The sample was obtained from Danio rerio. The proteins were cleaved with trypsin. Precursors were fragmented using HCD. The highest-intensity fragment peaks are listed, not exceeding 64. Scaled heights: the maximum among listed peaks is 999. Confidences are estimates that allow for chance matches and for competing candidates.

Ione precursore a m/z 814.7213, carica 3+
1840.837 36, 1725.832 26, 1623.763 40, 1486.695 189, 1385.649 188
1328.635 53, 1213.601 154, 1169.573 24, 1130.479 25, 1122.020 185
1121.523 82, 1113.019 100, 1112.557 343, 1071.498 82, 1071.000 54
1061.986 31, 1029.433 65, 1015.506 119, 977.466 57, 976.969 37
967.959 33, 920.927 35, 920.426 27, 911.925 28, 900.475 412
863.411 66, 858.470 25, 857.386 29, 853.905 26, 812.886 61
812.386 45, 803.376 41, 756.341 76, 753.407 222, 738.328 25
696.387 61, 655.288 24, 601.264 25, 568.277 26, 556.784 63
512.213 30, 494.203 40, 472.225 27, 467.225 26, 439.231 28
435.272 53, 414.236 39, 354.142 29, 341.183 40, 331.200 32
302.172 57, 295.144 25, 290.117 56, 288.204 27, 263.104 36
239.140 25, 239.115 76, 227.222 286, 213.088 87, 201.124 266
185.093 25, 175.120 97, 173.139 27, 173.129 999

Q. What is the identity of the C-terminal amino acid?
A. Arginine, symbol R.

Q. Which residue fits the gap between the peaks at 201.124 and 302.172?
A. Here the gap is 101.048, a match for threonine (T) with its residue mass of 101.048.

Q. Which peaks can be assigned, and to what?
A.
* 173.129 = a2
* 900.475 = y7
* 1112.557 = y9
* 201.124 = b2
* 753.407 = y6
* 1486.695 = y13
* 1385.649 = y12
* 1122.020 = y20^2+ isotope
* 1213.601 = y10
* 1015.506 = y8
* 1113.019 = y20-NH3^2+
* 175.120 = y1
* 213.088 = int(PD)
* 1071.498 = y19^2+ isotope
* 1121.523 = y20^2+
* 239.115 = int(TH)
* 556.784 = y9^2+
* 812.886 = y14^2+ isotope
* 696.387 = y5
* 302.172 = b3
* 977.466 = y17^2+ isotope
* 290.117 = int(TGM)
* 1071.000 = y19^2+
* 435.272 = y3
* 1328.635 = y11
* 812.386 = y14^2+
* 803.376 = y14-H2O^2+
* 1623.763 = y14
* 341.183 = b4-H2O
* 976.969 = y17^2+
* 263.104 = int(DF)
* 920.927 = y16^2+ isotope
* 967.959 = y17-H2O^2+
* 1061.986 = y19-H2O^2+
* 354.142 = int(DTH)
* 472.225 = b5-H2O
* 920.426 = y16^2+
* 288.204 = y2
* 467.225 = int(LDTH)
* 853.905 = y15-H2O^2+
* 295.144 = int(FF)
* 185.093 = int(PD-CO)

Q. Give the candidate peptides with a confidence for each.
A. SLTGMLDTHTGDTPDFGNFFLR [0.99]

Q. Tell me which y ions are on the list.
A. y1, y2, y3, y5, y6, y7, y8, y9, y10, y11, y12, y13, y14, y16, y17, y19 and y20.

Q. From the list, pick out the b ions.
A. b2 and b3.

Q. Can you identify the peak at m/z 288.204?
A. The peak at m/z 288.204 is y2: the last 2 residues (LR), charge 1+.